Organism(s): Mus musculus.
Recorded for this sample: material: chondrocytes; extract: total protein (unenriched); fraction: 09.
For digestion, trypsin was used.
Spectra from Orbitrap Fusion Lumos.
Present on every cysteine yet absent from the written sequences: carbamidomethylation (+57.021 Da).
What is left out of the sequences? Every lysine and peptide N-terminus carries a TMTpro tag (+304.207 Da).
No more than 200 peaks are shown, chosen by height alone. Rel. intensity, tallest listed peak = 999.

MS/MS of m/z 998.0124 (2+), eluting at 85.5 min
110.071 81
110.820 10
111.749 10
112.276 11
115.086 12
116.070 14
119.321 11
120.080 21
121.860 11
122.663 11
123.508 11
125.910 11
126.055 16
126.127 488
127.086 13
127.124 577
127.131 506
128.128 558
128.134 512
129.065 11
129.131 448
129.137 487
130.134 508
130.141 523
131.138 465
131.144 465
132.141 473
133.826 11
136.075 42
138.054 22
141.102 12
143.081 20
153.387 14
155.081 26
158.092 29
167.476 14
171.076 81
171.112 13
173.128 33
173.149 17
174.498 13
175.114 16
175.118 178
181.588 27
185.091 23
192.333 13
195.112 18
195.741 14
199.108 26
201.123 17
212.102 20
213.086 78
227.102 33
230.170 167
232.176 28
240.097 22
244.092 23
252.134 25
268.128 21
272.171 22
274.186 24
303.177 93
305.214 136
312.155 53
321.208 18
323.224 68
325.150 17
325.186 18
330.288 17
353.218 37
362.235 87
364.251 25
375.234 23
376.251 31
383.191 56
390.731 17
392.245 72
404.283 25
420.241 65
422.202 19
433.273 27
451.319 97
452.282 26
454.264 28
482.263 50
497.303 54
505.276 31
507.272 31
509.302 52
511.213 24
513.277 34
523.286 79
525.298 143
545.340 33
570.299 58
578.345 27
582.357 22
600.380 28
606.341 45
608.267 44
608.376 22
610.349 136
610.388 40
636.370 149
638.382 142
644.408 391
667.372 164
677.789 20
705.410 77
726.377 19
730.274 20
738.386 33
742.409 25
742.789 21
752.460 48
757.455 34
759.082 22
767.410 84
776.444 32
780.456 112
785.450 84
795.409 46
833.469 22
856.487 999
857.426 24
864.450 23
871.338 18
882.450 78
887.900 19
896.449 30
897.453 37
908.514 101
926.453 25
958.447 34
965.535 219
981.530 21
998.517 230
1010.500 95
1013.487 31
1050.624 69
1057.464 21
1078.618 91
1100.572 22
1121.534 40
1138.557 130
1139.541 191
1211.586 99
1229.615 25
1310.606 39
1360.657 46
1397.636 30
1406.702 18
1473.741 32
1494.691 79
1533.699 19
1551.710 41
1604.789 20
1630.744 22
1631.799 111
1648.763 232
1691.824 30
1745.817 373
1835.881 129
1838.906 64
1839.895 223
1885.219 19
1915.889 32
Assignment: SMLMEQDPDVAVTVR 0.99
Mods: only the fixed ones; Theoretical neutral mass: 1994.0137 Da; Error: -1.7 ppm; Explained intensity: 58%; Bonds covered: 11 of 14; Protein: Nucleolar complex protein 3 homolog (Noc3l, Q8VI84); Species: Mus musculus; Observed mass: 1994.010 Da; Order not fixed by the main ion series: Q6-D7, P8-D9, A11-V12
Explained peaks: 856.49 y8 | 127.12 tag reporter | 128.13 tag reporter | 130.14 tag reporter | 128.13 tag reporter | 130.13 tag reporter | 127.13 tag reporter | 126.13 tag reporter | 129.14 tag reporter | 132.14 tag reporter | 131.14 tag reporter | 131.14 tag reporter | 129.13 tag reporter | 644.41 y6 | 1139.54 b7 | 175.12 y1 | 636.37 b3 | 305.21 tag ion | 1211.59 y11-NH3 | 767.41 b4 | 523.29 b2 | 392.25 b1 | 383.19 PDVA internal | 312.16 PDV internal | 482.26 PDVAV internal | 1121.53 b7-H2O | 545.34 y5 | 505.28 b2-H2O | 896.45 b5 | 158.09 y1-NH3 | 364.25 a1 | 742.41 y7-NH3 | 274.19 y2 | 375.23 y3 | 608.38 a3